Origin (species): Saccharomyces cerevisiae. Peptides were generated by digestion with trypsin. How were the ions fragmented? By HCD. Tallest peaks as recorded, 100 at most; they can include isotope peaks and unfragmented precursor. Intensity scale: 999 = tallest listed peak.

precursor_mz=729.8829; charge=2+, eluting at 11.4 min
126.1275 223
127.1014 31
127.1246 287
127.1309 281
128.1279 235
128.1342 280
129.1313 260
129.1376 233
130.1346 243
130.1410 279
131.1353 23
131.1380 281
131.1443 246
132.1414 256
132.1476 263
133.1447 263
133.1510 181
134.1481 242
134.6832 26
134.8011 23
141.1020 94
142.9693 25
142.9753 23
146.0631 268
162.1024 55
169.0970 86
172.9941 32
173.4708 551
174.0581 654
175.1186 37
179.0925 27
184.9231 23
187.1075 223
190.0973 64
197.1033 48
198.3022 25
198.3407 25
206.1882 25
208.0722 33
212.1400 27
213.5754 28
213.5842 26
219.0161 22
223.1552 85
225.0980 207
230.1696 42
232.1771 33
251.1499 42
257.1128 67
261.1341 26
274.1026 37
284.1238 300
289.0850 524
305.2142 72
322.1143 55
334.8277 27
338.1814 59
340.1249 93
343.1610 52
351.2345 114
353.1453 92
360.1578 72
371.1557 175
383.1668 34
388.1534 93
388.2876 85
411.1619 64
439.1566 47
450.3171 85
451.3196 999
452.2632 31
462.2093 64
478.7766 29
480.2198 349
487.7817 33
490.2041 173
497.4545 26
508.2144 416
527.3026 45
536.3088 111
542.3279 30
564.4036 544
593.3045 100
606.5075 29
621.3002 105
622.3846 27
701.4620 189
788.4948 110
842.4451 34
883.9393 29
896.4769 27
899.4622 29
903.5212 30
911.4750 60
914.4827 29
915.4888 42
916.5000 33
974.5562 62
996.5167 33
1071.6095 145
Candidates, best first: {"(ac)-MDVPADSHIK(itraq8)": 0.99}
Intensity explained: 41% | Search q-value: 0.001 | Protein's organism: Saccharomyces cerevisiae
Matched peaks: y_1 (451.3196); b_1 (174.0581); y_2 (564.4036); b_2 (289.0850); int PADSH (508.2144); int PAD (284.1238); a_1 (146.0631); y_3 (701.4620); int PADS (371.1557); y_7 (1071.6095); y_7 2+ (536.3088); y_4 (788.4948); int PADSHI (621.3002); int DSH (340.1249); b_3 (388.1534); a_3 (360.1578); whole tag (305.2142); int ADSH (411.1619); y_6 (974.5562); int SHI (338.1814); int DSH-H2O (322.1143); y_7-H2O 2+ (527.3026); int ADS (274.1026); y_6 2+ (487.7817); y_5 2+ (452.2632); y_5 (903.5212); y_6-H2O 2+ (478.7766)